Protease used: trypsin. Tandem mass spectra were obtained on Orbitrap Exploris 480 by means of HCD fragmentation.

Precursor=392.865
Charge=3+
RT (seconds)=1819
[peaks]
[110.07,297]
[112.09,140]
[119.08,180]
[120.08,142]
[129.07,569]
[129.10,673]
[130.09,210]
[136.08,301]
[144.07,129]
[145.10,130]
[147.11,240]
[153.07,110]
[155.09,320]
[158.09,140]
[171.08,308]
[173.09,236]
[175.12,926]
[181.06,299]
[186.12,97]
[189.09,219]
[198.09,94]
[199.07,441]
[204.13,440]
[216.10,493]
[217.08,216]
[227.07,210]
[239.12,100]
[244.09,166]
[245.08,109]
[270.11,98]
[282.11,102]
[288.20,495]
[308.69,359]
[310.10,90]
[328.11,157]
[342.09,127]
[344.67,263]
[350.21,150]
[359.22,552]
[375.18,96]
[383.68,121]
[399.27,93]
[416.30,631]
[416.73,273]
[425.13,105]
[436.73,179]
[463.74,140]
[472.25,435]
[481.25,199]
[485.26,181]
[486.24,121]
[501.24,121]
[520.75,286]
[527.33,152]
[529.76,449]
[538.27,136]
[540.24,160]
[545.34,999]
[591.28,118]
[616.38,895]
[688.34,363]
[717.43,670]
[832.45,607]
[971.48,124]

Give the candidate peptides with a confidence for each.
TNEDTAEKLR (prob. 0.99)

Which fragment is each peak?
y1 175.12
y2 288.20
y3 416.30
y4 545.34
y5 616.38
y5++ 308.69
y6 717.43
y6++ 359.22
y7 832.45
y7++ 416.73
y8++ 481.25
y9++ 538.27
b2 216.10
y1-NH3 158.09
y3-NH3 399.27
y4-H2O 527.33
y6-H2O++ 350.21
y8-H2O++ 472.25
y9-NH3++ 529.76
b2-H2O 198.09
b2-NH3 199.07
b3-NH3 328.11
int. TA-CO 145.10
int. TA 173.09
int. DT-CO 189.09
int. DT 217.08
int. ED-H2O 227.07
int. NE 244.09
int. ED 245.08
immonium R-NH3 112.09

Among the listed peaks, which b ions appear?
b2.